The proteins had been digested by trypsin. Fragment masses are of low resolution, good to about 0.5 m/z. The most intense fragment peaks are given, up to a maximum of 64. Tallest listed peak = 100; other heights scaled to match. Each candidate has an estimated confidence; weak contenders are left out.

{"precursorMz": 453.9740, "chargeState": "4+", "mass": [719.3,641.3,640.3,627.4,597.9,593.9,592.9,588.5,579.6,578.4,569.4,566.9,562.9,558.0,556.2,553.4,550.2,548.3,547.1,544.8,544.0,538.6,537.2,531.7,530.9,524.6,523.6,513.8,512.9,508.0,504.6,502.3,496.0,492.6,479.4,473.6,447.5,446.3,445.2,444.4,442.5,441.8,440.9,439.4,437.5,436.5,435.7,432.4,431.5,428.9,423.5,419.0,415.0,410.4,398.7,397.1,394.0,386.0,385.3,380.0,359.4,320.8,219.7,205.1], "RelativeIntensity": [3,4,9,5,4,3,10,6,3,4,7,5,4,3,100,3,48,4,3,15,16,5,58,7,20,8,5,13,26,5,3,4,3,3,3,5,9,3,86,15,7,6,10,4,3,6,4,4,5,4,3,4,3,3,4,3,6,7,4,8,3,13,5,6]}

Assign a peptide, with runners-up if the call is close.
FGSSLHTVQSESDYKK [confident, 99%]

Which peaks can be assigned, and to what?
205.1	b(2)+
320.8	y(5)++
537.2	y(14)+++
553.4	y(4)+
556.2	y(15)+++
592.9	y(10)++
640.3	y(5)+
641.3	y(5)+ 13C

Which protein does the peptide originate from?
MACPF domain-containing protein (A0A8W8IH43), residues 139 to 154 (other genes whose proteins hold it: 1).

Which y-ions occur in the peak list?
y4, y5, y10, y14 and y15.

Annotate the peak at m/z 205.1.
Peak at m/z 205.1, assigned b(2)+: the first 2 residues (FG), charge 1+.